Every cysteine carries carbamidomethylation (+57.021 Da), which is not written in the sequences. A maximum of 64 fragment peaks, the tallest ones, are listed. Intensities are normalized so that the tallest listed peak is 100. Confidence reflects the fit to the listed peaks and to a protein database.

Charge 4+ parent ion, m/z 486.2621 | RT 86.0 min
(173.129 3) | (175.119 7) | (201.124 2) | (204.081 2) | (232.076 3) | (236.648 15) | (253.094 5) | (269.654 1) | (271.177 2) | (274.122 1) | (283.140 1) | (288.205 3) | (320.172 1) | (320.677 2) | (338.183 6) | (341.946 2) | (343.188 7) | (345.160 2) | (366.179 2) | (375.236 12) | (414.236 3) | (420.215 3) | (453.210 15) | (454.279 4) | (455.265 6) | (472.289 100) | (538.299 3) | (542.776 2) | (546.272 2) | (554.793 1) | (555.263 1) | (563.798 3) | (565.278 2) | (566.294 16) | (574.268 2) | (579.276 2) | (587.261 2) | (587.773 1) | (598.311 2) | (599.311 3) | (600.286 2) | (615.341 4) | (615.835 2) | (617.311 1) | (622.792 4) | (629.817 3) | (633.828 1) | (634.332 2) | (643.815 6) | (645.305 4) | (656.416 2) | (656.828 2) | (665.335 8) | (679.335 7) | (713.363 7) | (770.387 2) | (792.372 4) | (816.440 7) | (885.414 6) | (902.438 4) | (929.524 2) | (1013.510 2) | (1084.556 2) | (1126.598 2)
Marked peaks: 175.119 (y1 +R), 288.205 (y2 +L), 375.236 (y3 +S), 472.289 (y4 +P), 236.648 (y4²⁺), 656.416 (y6 +AL), 816.440 (y7 +C), 929.524 (y8 +I), 615.341 (y11²⁺ +GDK), 201.124 (b2 +SL), 338.183 (b3 +H), 453.210 (b4 +D), 566.294 (b5 +I), 713.363 (b6 +F), 770.387 (b7 +G), 885.414 (b8 +D), 1013.510 (b9 +K), 1126.598 (b10 +I), 563.798 (b10²⁺), 643.815 (b11²⁺ +C), 679.335 (b12²⁺ +A), 271.177 (y2-NH3), 454.279 (y4-H2O), 455.265 (y4-NH3), 320.172 (b3-H2O), 554.793 (b10-H2O²⁺), 173.129 (a2), 538.299 (a5), 204.081 (int(CA-CO)), 232.076 (int(CA)), 253.094 (int(HD)), 274.122 (int(IC)), 345.160 (int(ICA)), 366.179 (int(LHD)), 414.236 (int(GDKI))
Suggested sequence: SLHDIFGDKICALPSLR
P(correct): 99%
Monoisotopic mass: 1941.0142 Da
Precursor mass error: +2.6 ppm
Intensity explained: 78%
Backbone bonds with an ion: 15 of 16
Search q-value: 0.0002
Measured neutral mass: 1941.019 Da
Order not shown by the fragments: S1-L2

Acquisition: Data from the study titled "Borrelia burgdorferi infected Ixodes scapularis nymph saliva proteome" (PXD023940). The study identifies saliva proteins secreted by Ixodes scapularis nymph ticks, uninfected or infected with Borrelia burgdorferi, to find candidates linked to Lyme disease transmission. Saliva was collected non-invasively from unfed nymphs, from nymphs fed on rabbits every 12 h through 72 h, and from replete-fed nymphs. Each time point was analysed by LC-MS/MS in triplicate. Conditions of this sample: organism: Ixodes scapularis; material: saliva. The protein sample was treated with trypsin for digestion. Acquisition was done on Q Exactive.